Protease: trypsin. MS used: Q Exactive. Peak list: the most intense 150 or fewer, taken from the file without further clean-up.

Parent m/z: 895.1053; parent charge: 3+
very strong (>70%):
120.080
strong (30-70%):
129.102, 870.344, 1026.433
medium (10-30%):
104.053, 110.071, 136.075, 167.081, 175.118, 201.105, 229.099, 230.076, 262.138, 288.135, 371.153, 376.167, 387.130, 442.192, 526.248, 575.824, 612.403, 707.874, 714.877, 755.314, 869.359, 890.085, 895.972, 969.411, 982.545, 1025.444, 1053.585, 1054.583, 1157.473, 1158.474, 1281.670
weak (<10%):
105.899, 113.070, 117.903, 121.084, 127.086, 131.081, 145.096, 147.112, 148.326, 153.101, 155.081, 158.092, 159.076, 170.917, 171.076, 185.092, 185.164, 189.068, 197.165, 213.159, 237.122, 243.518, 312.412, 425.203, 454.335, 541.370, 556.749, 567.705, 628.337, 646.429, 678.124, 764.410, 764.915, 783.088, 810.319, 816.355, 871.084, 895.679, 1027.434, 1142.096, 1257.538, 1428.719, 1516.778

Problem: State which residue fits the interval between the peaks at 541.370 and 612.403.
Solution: The spacing of 71.033 matches alanine (A), whose residue mass is 71.037.

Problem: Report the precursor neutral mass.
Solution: A neutral mass of 2682.294 Da follows from (m/z − 1.00728) × 3.

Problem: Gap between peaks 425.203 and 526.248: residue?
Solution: The difference is 101.045, which corresponds to threonine (T), residue mass 101.048.

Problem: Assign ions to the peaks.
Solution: 147.11 y1 +K | 262.14 y2 +D | 425.20 y3 +Y | 526.25 y4 +T | 755.31 y6 +ND | 869.36 y7 +N | 1025.44 y9 +GV | 454.34 b4 | 541.37 b5 +S | 612.40 b6 +A | 982.55 b10 | 1053.59 b11 +A | 575.82 b12(2+) +P | 1281.67 b13 +M | 714.88 b14(2+) +F | 764.41 b15(2+) +V | 129.10 y1-H2O | 288.14 internal VMG | 371.15 internal PSAD | 376.17 internal PMF | 442.19 internal PSADA | 104.05 immonium M | 120.08 immonium F | 136.08 immonium Y | 121.08 immonium F iso1 | 764.92 b15(2+) iso1 | 1054.58 b11 iso1

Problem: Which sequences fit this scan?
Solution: KVIISAPSADAPMFVMGVNNDTYDK
Posterior probability: 99%